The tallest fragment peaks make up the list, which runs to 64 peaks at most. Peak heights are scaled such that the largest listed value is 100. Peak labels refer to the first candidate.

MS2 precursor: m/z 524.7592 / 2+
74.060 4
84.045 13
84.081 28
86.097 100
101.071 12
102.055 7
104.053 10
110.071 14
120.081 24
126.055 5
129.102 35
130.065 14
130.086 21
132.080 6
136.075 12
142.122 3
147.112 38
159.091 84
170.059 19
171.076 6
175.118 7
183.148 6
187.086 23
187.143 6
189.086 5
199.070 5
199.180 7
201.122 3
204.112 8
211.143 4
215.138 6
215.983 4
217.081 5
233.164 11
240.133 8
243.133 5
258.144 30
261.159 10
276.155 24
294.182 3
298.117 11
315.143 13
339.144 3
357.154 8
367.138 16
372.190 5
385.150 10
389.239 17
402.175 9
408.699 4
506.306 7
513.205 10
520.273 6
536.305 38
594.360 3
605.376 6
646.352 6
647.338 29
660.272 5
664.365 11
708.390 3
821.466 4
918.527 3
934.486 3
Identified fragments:
147.112  y1 +K
276.155  y2 +E
389.239  y3 +L
536.305  y4 +F
664.365  y5 +Q
199.070  b2 +[Gln->pyro-Glu]-QS
385.150  b3 +W
513.205  b4 +Q
660.272  b5 +F
129.102  y1-H2O
130.086  y1-NH3
258.144  y2-H2O
646.352  y5-H2O
647.338  y5-NH3
367.138  b3-H2O
84.045  a1
171.076  a2
357.154  a3
215.138  internal LE-CO
233.164  internal FL-CO
243.133  internal LE
261.159  internal FL
315.143  internal WQ
402.175  internal SWQ
84.081  immonium K-NH3
86.097  immonium L/I
101.071  immonium Q
102.055  immonium E
120.081  immonium F
159.091  immonium W
Best hit: [Gln->pyro-Glu]-QSWQFLEK
P(correct): 99%
Runners-up: none found
Precursor mass error: +1.2 ppm
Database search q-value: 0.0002
Protein: AAEL009398-PA (AaeL_AAEL009398, A0A1S4FMJ6)
Location: 68-75
Protein's organism: Aedes aegypti
Order taken from the database: Q1-S2

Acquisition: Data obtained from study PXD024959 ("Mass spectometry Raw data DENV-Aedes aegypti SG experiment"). Species listed for the study: Aedes aegypti and Dengue virus. Proteolysis: trypsin.